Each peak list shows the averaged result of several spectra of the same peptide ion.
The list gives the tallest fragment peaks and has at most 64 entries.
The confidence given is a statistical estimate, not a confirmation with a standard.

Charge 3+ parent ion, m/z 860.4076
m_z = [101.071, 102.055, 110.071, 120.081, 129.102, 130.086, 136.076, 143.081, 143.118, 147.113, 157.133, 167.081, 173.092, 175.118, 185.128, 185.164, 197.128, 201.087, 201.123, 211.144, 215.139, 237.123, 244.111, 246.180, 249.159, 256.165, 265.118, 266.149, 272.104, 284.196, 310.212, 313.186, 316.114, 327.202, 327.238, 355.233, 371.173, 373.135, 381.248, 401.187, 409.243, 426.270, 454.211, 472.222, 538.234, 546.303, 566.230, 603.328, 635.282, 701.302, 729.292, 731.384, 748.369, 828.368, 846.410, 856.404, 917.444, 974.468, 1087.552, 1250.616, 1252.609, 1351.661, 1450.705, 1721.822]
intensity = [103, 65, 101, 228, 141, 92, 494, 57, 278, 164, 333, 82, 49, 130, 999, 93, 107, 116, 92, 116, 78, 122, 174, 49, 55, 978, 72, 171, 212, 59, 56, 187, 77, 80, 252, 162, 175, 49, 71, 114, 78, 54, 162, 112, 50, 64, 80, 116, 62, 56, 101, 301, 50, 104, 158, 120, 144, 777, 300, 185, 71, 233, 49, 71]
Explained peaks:
147.113	y1
246.180	y2
409.243	y3
546.303	y4
603.328	y5
731.384	y7
846.410	y8
917.444	y9
974.468	y10
1087.552	y11
1250.616	y12
1351.661	y13
185.128	b2
256.165	b3
355.233	b4
426.270	b5
856.404	b9
129.102	y1-H2O
130.086	y1-NH3
157.133	a2
327.238	a4
143.081	int(AA)
173.092	int(AE-CO)
201.087	int(AE)
237.123	int(TY-CO)
265.118	int(TY)
313.186	int(AAVA)
316.114	int(AED)
373.135	int(AEDG)
102.055	imm E
110.071	imm H
136.076	imm Y
Proposed peptide: IAAVAEDGEPC(cam)V(ox)TYIGADGAGHYVK
Chance of being right: 99%
Lower-ranked matches: -
Intensity explained: 67% | Order not fixed by the main ion series: I1-A2, E6-E9, P10-V12, G19-A20

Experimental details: Source organism: Escherichia coli. Frag. method: HCD.